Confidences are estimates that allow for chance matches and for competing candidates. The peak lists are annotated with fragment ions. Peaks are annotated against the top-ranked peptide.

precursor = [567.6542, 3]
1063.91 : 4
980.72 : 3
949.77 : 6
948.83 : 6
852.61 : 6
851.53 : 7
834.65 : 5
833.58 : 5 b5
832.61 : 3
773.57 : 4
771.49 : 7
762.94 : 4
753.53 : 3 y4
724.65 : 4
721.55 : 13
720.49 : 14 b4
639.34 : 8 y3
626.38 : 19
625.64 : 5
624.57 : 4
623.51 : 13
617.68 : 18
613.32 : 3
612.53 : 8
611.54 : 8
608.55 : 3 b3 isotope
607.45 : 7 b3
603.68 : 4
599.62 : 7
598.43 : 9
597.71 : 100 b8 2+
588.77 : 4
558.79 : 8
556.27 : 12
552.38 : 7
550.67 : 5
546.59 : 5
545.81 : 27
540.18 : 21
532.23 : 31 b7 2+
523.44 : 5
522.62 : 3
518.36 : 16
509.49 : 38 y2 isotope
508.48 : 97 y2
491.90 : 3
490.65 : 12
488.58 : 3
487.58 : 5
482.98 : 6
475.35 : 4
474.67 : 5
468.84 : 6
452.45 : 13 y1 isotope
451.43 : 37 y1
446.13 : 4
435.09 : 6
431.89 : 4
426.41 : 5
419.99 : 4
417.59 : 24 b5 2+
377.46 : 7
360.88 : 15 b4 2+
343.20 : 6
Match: (tmtpro)-STNILDNMGK(tmtpro) - very strong, 99%
Precursor error: -1.0 ppm
Share of listed intensity explained: 52%
Bond coverage: 7 of 9
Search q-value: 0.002
Protein match: WD repeat and HMG-box DNA-binding protein 1 (WDHD1, O75717)
Location: 932-941
Taxon: Homo sapiens
Observed mass: 1699.941 Da

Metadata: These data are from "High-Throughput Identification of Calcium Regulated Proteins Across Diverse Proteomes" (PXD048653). In terms of species, the sample is from Homo sapiens. Sample details: strain: HEK293T; material: cell lysate, soluble fraction after heating; treatment: thermal gradient 42-62 °C (PISA). Peptides were produced with trypsin as the protease. MS/MS on Orbitrap Eclipse, fragmentation by CID. Fragment tolerance: 0.5 m/z.